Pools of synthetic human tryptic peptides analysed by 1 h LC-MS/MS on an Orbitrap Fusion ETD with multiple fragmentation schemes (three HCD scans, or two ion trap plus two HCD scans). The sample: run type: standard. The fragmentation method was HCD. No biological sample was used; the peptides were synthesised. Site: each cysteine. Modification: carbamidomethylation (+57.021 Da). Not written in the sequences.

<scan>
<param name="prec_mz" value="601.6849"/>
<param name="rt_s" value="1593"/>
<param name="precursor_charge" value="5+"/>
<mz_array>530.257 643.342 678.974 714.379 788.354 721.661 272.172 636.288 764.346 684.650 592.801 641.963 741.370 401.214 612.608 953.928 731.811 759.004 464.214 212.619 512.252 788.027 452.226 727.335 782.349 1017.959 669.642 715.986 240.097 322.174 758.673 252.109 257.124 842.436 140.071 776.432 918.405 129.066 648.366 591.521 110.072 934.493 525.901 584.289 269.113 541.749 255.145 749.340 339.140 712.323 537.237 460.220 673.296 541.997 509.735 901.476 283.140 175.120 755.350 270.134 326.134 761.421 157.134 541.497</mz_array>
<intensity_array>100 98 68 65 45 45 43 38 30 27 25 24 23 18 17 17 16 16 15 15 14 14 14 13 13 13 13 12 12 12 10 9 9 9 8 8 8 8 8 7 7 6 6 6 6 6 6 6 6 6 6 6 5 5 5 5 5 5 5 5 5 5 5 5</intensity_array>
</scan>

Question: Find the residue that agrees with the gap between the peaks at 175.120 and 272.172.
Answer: Here the gap is 97.052, a match for proline (P) with its residue mass of 97.053.

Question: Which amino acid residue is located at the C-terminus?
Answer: Arginine, R.

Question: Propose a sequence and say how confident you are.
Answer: HNSISQDENYHHLPYAQQQAIEEPR
Confidence: confident, 99%

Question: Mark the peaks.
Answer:
  110.072 immonium H
  175.120 y1+
  252.109 b2+
  255.145 y2-NH3+
  257.124 internal QQ
  270.134 b5++
  272.172 y2+
  322.174 y5++
  339.140 b3+
  401.214 y3+
  452.226 b4+
  460.220 internal PYAQ
  512.252 y4-H2O+
  525.901 b13+++
  530.257 y4+
  612.608 b15+++
  636.288 b16+++
  643.342 y5+
  678.974 b17+++
  714.379 y6+
  721.661 b18+++
  731.811 b12++
  764.346 b19+++
  782.349 b7+
  788.027 b20+++
  788.354 b13++
  842.436 y7+
  918.405 b15++
  953.928 b16++
  1017.959 b17++

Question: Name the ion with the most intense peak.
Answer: m/z 530.257 is y4+: the last 4 residues (EEPR), charge 1+.

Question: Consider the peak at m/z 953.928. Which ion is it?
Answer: m/z 953.928 is due to b16++, that is, the first 16 residues (HNSISQDENYHHLPYA), charge 2+.

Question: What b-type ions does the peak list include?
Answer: b2, b3, b4, b5, b7, b12, b13, b15, b16, b17, b18, b19 and b20.

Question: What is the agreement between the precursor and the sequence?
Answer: The m/z calculates to 601.6845, so the error is +0.7 ppm.